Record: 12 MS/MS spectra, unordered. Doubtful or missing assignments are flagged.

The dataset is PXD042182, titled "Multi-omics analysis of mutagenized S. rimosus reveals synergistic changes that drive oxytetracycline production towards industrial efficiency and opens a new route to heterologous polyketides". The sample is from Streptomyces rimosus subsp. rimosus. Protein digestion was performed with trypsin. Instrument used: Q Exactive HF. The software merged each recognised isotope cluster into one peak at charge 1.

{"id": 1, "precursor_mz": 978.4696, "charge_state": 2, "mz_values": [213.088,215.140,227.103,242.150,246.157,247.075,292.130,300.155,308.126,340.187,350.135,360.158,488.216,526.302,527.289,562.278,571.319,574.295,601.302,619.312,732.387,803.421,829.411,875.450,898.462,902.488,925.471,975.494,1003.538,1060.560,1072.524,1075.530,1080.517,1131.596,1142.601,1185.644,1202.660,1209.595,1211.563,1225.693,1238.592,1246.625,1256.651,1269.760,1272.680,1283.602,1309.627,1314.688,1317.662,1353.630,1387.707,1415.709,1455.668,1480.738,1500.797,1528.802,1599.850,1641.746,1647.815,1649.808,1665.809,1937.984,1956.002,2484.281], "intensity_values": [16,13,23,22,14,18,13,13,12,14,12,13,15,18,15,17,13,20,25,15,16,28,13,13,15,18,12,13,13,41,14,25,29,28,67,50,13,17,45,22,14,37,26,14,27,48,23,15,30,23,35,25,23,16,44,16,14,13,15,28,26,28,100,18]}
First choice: VTIGETAAMDMFLQAAER picked at isotope +2
Estimated confidence: low
Not ruled out: none found
Precursor neutral mass: 1954.925 Da (M+2 peak)
Fragment assignments: [(574.295, "y5"), (1080.517, "y9"), (1211.563, "y10"), (1353.630, "y12")]

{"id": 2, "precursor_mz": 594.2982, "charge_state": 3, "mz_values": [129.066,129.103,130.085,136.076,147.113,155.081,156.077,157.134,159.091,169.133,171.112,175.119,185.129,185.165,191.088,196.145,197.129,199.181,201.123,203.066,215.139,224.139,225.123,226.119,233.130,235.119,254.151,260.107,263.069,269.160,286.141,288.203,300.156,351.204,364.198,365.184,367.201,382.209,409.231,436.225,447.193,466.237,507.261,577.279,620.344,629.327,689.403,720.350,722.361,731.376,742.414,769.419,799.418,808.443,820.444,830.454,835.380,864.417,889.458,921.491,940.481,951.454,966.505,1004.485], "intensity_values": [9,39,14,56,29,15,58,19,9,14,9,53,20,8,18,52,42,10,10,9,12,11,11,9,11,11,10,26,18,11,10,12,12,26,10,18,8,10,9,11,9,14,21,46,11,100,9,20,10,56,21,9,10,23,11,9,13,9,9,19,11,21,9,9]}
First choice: KN[Deamidated]GLYPGVSDELAASMK
Estimated confidence: fairly high
Not ruled out: none found
Molecular formula: C77H125N19O27S | Calculated mass: 1779.8713 Da | Precursor error: +0.8 ppm | Precursor neutral mass: 1779.873 Da
Fragment assignments: [(129.103, "y1-18"), (130.085, "y1-17"), (136.076, "imm(Y)"), (147.113, "y1"), (226.119, "b2-18"), (254.151, "int PGV"), (286.141, "int N[Deamidated]GL"), (365.184, "y3"), (436.225, "y4"), (507.261, "y5"), (620.344, "y6"), (731.376, "b7"), (830.454, "b8"), (864.417, "y8"), (951.454, "y9")]

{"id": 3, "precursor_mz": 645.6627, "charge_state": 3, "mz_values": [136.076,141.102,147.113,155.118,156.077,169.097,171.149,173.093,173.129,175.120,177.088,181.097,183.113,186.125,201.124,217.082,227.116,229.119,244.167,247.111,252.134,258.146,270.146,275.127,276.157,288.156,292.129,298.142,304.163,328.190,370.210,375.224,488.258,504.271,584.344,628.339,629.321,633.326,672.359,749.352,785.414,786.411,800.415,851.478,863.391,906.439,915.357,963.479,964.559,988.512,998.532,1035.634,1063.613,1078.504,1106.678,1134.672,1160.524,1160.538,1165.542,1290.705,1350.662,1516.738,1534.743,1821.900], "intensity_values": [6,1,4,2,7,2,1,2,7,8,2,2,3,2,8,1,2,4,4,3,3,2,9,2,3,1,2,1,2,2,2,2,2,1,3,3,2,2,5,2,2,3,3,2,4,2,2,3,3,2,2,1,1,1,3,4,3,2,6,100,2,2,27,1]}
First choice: ISSIPSK[Carbamidomethyl]SYENPAEVEK
Estimated confidence: fairly high
Not ruled out: none found
Molecular formula: C84H135N21O31 | Calculated mass: 1933.9633 Da | Precursor error: +1.5 ppm | Precursor neutral mass: 1933.966 Da
Fragment assignments: [(136.076, "imm(Y)"), (147.113, "y1"), (173.129, "a2"), (183.113, "b2-18"), (201.124, "b2"), (258.146, "y2-18"), (270.146, "b3-18"), (276.157, "y2"), (288.156, "b3"), (298.142, "int PAE"), (370.210, "int PSK[Carbamidomethyl]"), (375.224, "y3"), (504.271, "y4"), (672.359, "y6"), (749.352, "int PSK[Carbamidomethyl]SYE"), (786.411, "y7"), (1078.504, "y9"), (1165.542, "y10"), (1350.662, "y11"), (1516.738, "y13-18"), (1534.743, "y13"), (1821.900, "y16")]

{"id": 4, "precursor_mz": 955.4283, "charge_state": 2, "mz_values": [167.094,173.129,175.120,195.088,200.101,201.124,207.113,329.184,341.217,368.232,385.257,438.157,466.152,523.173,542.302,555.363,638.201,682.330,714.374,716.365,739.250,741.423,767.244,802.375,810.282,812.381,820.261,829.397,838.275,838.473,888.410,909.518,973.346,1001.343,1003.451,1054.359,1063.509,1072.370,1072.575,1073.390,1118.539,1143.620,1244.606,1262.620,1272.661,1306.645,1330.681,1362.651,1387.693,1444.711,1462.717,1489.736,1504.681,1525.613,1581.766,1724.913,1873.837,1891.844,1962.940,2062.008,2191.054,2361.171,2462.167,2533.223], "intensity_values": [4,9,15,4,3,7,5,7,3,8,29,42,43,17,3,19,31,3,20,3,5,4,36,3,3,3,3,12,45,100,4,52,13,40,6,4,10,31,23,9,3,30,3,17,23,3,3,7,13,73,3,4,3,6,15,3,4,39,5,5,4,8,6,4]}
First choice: C[Pyro-carbamidomethyl]GAGHGDEAYAPGEGIPLR
Estimated confidence: medium
Not ruled out: none found
Precursor neutral mass: 1908.842 Da
Fragment assignments: [(167.094, "int GH-28"), (175.120, "y1"), (195.088, "int GH"), (368.232, "y3-17"), (385.257, "y3"), (438.157, "a5"), (466.152, "b5"), (523.173, "b6"), (555.363, "y5"), (638.201, "b7"), (739.250, "a8"), (741.423, "y7"), (767.244, "b8"), (810.282, "a9"), (838.275, "b9"), (838.473, "y8"), (909.518, "y9"), (973.346, "a10"), (1001.343, "b10"), (1072.575, "y10"), (1143.620, "y11"), (1272.661, "y12"), (1387.693, "y13"), (1444.711, "y14"), (1525.613, "b16"), (1581.766, "y15")]

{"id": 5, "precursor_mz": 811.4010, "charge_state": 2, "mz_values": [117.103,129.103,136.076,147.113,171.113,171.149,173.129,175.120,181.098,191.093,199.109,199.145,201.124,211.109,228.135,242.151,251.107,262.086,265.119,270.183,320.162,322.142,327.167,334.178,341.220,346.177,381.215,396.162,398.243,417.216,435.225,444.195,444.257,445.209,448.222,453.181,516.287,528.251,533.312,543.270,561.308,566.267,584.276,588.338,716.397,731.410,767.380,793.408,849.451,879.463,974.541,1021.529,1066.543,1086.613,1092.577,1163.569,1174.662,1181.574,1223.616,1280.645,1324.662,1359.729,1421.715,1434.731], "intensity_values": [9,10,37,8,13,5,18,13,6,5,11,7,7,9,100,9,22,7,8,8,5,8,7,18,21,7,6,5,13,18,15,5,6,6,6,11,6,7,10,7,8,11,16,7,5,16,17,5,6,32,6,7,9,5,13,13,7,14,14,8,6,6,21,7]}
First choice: GEPGSTATAFAADVAAGK picked at isotope +1
Estimated confidence: medium
Not ruled out: none found
Precursor neutral mass: 1620.787 Da (M+1 peak)
Fragment assignments: [(129.103, "y1-18"), (147.113, "y1"), (543.270, "y6-17"), (849.451, "y9"), (1021.529, "y11"), (1092.577, "y12"), (1280.645, "y14"), (1434.731, "y16")]

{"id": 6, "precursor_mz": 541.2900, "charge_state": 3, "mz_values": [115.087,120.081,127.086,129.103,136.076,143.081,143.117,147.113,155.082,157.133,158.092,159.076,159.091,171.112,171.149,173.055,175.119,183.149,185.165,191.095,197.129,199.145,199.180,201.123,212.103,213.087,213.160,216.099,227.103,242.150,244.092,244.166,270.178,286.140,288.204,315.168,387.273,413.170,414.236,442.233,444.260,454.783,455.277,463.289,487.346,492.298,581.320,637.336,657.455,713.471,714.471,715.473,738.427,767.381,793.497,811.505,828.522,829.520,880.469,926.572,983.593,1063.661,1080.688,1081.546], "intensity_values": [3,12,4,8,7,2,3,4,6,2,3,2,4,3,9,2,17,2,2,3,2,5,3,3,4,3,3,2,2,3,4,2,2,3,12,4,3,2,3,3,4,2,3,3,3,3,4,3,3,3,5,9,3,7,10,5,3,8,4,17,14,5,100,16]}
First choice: VVAAVDWLGEHPATR picked at isotope +1
Estimated confidence: medium
Not ruled out: none found
Precursor neutral mass: 1620.848 Da (M+1 peak)
Fragment assignments: [(158.092, "y1-17"), (159.091, "imm(W)"), (171.149, "a2"), (175.119, "y1"), (199.145, "b2"), (270.178, "b3"), (444.260, "y4"), (581.320, "y5"), (767.381, "y7"), (880.469, "y8")]

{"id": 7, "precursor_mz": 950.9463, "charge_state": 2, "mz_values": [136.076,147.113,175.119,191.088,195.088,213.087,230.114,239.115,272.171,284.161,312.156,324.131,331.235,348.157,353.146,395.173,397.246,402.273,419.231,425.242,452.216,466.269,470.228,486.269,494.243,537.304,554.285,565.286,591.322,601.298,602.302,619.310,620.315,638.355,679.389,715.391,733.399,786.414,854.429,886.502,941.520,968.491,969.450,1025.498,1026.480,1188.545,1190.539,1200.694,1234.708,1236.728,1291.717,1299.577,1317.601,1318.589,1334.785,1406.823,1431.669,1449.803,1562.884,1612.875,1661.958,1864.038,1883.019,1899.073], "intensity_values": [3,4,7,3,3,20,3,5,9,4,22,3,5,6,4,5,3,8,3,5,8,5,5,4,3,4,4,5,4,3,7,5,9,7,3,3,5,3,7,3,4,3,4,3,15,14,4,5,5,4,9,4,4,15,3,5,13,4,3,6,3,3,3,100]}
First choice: SAPDVIEYGN[Deamidated]TDTAGYVK
Estimated confidence: fairly high
Not ruled out: none found
Molecular formula: C83H125N19O32 | Calculated mass: 1899.8738 Da | Precursor error: +2.2 ppm | Precursor neutral mass: 1899.878 Da
Fragment assignments: [(136.076, "imm(Y)"), (147.113, "y1"), (230.114, "int TAG"), (312.156, "int PDV"), (353.146, "b4-18"), (425.242, "int PDVI"), (452.216, "b5-18"), (466.269, "y4"), (470.228, "b5"), (537.304, "y5"), (554.285, "int PDVIE"), (638.355, "y6"), (854.429, "y8"), (969.450, "y9"), (1026.480, "y10"), (1318.589, "y12"), (1431.669, "y13")]

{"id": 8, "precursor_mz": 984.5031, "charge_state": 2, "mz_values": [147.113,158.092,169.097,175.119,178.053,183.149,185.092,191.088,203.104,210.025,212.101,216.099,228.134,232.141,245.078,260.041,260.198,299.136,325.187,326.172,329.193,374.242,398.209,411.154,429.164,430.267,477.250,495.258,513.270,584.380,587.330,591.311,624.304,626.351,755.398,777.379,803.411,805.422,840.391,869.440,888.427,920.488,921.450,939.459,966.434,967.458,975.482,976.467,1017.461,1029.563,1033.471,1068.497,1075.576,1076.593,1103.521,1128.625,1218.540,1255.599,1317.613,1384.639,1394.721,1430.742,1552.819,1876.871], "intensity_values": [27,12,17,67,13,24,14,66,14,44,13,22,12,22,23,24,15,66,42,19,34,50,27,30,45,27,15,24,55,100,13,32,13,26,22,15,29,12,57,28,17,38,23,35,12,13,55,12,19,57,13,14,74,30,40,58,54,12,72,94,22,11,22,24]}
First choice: [Carbamidomethyl]-GTTVSAEHVSSAAEPLNLK
Estimated confidence: low
Not ruled out: none found
Precursor neutral mass: 1966.992 Da
Fragment assignments: [(147.113, "y1"), (216.099, "b2"), (260.198, "y2"), (299.136, "b3-18"), (325.187, "int PLN"), (374.242, "y3"), (398.209, "b4-18"), (584.380, "y5"), (840.391, "b8"), (921.450, "b9-18"), (939.459, "b9"), (1029.563, "y10"), (1128.625, "y11"), (1255.599, "b13"), (1384.639, "b14"), (1394.721, "y13"), (1552.819, "y15")]

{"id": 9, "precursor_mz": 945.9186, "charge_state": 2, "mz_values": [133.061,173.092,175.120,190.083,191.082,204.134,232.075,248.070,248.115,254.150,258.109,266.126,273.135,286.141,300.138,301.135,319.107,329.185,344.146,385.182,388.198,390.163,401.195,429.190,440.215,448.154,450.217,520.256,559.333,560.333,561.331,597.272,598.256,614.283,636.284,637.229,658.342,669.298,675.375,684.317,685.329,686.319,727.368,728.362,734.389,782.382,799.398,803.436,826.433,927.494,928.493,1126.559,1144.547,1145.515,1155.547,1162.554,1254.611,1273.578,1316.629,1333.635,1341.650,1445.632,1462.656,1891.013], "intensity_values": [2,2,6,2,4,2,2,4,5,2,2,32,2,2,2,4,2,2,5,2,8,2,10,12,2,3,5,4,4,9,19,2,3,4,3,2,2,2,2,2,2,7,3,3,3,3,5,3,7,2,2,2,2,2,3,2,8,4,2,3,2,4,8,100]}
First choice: GAHYPASKDDLVSC[Carbamidomethyl]AEGN
Estimated confidence: high
Not ruled out: none found
Molecular formula: C78H119N23O30S | Calculated mass: 1889.8214 Da | Precursor error: +0.7 ppm | Precursor neutral mass: 1889.823 Da
Fragment assignments: [(133.061, "y1"), (190.083, "y2"), (248.115, "b3-18"), (258.109, "int AEG"), (266.126, "b3"), (319.107, "int SC[Carbamidomethyl]A"), (344.146, "int DDL"), (390.163, "y4"), (401.195, "a4"), (429.190, "b4"), (448.154, "int SC[Carbamidomethyl]AE"), (597.272, "b6"), (614.283, "int PASKDD"), (637.229, "y6"), (684.317, "b7"), (1155.547, "b11"), (1254.611, "b12"), (1341.650, "b13"), (1445.632, "y14-17"), (1462.656, "y14")]

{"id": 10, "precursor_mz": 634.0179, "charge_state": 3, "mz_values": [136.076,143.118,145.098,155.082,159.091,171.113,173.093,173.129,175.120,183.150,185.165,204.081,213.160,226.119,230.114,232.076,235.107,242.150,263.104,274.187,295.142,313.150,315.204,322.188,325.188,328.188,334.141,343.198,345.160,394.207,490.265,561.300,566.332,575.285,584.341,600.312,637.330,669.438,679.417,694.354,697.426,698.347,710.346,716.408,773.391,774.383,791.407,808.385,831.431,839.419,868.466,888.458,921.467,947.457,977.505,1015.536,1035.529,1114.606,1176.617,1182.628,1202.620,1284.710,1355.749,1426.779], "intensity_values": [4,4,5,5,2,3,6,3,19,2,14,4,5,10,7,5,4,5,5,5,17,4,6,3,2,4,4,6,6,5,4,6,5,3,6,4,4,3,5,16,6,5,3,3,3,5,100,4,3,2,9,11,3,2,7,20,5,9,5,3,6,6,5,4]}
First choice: TAGILAGLPQSVPGFSIDR picked at isotope +1
Estimated confidence: high
Not ruled out: none found
Molecular formula: C85H139N23O26 | Calculated mass: 1898.0262 Da | Precursor neutral mass: 1899.032 Da (M+1 peak)
Fragment assignments: [(143.118, "int GI-28"), (145.098, "a2"), (155.082, "b2-18"), (171.113, "int GI"), (173.093, "b2"), (175.120, "y1"), (226.119, "int PQ"), (230.114, "b3"), (235.107, "int FS"), (242.150, "int AGI"), (295.142, "int PQS-18"), (313.150, "int PQS"), (315.204, "a4"), (325.188, "b4-18"), (343.198, "b4"), (490.265, "y4"), (566.332, "b7-18"), (584.341, "b7"), (637.330, "y5"), (679.417, "b8-18"), (694.354, "y6"), (697.426, "b8"), (773.391, "y7-18"), (774.383, "y7-17"), (791.407, "y7"), (977.505, "y9"), (1202.620, "y11")]

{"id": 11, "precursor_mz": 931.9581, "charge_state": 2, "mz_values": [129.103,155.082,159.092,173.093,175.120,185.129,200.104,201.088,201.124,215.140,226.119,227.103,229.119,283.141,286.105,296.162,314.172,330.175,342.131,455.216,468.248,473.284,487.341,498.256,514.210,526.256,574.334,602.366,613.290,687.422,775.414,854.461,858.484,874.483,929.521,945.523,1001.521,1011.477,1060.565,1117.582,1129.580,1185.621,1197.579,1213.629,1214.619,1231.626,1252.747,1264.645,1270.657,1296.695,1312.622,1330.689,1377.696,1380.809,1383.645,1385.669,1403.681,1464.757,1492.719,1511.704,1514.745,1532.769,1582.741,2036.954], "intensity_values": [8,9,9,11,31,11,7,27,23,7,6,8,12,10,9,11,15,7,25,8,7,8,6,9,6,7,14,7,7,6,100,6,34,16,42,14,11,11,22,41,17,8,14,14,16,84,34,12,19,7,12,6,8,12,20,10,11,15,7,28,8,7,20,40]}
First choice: DLTDSVNGMAGNLTAQVR picked at isotope +1
Estimated confidence: high
Not ruled out: none found
Molecular formula: C75H128N24O29S | Calculated mass: 1860.9000 Da | Precursor neutral mass: 1861.902 Da (M+1 peak)
Fragment assignments: [(175.120, "y1"), (201.124, "a2"), (229.119, "b2"), (473.284, "y4"), (574.334, "y5"), (613.290, "b6-18"), (687.422, "y6"), (858.484, "y8"), (929.521, "y9"), (1060.565, "y10"), (1117.582, "y11"), (1231.626, "y12"), (1330.689, "y13"), (1514.745, "y15-18"), (1532.769, "y15")]

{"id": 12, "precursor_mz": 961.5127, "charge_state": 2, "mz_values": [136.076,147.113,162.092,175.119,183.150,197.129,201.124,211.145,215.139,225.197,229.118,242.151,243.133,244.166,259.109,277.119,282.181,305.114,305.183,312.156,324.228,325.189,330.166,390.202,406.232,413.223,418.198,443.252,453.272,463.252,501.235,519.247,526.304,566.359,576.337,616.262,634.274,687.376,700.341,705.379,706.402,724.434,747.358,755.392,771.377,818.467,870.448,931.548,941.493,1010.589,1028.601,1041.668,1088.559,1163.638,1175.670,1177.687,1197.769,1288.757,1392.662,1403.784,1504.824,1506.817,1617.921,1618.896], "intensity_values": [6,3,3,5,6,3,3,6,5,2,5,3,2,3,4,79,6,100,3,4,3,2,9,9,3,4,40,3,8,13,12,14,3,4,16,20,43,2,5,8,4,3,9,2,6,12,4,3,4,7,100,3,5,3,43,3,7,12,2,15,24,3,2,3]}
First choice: [Delta:H(2)C(2)]-DYLTDLFPILELGTSAK
Estimated confidence: fairly high
Not ruled out: none found
Calculated mass: 1921.0084 Da | Precursor error: +1.2 ppm | Precursor neutral mass: 1921.011 Da
Fragment assignments: [(136.076, "imm(Y)"), (147.113, "y1"), (183.150, "int PI-28"), (197.129, "int LT-18"), (201.124, "y2-17"), (211.145, "int PI"), (215.139, "int LT"), (229.118, "int DL"), (243.133, "int LE"), (277.119, "a2"), (305.114, "b2"), (305.183, "y3"), (312.156, "int LTD-18"), (324.228, "int PIL"), (330.166, "int LTD"), (390.202, "a3"), (406.232, "y4"), (418.198, "b3"), (443.252, "int LTDL"), (453.272, "int PILE"), (463.252, "y5"), (501.235, "b4-18"), (519.247, "b4"), (566.359, "int PILEL"), (576.337, "y6"), (616.262, "b5-18"), (634.274, "b5"), (687.376, "y7-18"), (705.379, "y7"), (747.358, "b6"), (818.467, "y8"), (931.548, "y9"), (1010.589, "y10-18"), (1028.601, "y10"), (1175.670, "y11"), (1288.757, "y12"), (1403.784, "y13"), (1504.824, "y14"), (1617.921, "y15")]